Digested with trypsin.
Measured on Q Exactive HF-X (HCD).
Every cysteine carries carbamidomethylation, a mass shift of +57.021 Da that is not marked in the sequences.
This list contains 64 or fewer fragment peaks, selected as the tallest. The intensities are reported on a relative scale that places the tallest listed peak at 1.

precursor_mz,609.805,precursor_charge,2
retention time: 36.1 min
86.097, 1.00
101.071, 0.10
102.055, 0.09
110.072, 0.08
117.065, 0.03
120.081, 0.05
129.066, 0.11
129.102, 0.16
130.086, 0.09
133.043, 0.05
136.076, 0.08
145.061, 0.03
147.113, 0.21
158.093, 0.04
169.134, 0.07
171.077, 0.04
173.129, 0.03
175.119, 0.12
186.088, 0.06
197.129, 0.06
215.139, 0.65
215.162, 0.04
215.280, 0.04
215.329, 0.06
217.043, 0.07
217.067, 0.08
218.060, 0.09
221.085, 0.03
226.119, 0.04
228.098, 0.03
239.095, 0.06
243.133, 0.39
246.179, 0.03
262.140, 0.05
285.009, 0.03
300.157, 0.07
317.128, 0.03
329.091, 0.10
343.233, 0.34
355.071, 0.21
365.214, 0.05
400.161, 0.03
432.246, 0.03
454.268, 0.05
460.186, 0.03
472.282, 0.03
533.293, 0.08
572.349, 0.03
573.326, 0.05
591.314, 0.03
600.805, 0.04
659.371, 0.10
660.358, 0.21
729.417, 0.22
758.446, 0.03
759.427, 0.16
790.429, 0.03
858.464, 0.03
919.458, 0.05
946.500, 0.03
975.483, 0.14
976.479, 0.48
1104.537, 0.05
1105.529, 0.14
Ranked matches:
1) IEGCVSTQ[Deamidated]PVK - 98%
Modifications: deamidation on Q8 | Calculated monoisotopic mass: 1217.5962 Da | Matched intensity: 64% | Neutral mass: 1217.595 Da
Assignments:
mz,ion
147.113,y1
246.179,y2
343.233,y3
472.282,y4
573.326,y5
660.358,y6
759.427,y7
919.458,y8
976.479,y9
1105.529,y10
243.133,b2
300.157,b3
460.186,b4
129.102,y1-H2O
130.086,y1-NH3
454.268,y4-H2O
215.139,a2
600.805,prec-H2O++
169.134,int. PV-CO
197.129,int. PV
218.060,int. GC
317.128,int. GCV
86.097,immonium L/I
102.055,immonium E
133.043,immonium C(cam)